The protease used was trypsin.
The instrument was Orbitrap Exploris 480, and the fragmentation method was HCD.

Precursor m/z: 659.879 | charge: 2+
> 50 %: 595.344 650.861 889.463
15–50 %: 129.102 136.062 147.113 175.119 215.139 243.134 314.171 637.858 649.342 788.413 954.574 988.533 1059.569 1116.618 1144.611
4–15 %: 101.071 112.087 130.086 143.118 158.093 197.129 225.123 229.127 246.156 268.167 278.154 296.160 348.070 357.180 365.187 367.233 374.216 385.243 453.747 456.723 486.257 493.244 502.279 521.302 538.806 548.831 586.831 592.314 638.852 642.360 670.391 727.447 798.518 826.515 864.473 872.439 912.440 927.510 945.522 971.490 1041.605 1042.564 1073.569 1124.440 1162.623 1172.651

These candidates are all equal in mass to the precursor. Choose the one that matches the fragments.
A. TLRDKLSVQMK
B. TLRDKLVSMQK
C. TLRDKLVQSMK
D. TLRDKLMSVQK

C, which is TLRDKLVQSMK. Compare the matched b and y ions: 10 for A, 9 for B, 13 for C and 8 for D.

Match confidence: very high, 99%
Assignments:
  101.07 imm. Q
  112.09 imm. R-NH3
  129.10 y1-H2O
  130.09 y1-NH3
  147.11 y1
  197.13 b2-H2O
  215.14 b2
  278.15 y2
  365.19 y3
  493.24 y4
  521.30 b9++
  586.83 b10++
  592.31 y5
  727.45 b6
  798.52 a7
  826.52 b7
  954.57 b8
  1041.61 b9
  1172.65 b10
Probable co-eluting peptide: ELAVTRFQQAR, charge 2, m/z 659.86; its peaks: y1 175.12, b2 243.13, y2 246.16, b3 314.17, y3 374.22, y5 649.34, b6 670.39, b8 945.52, b9 1073.57, b10 1144.61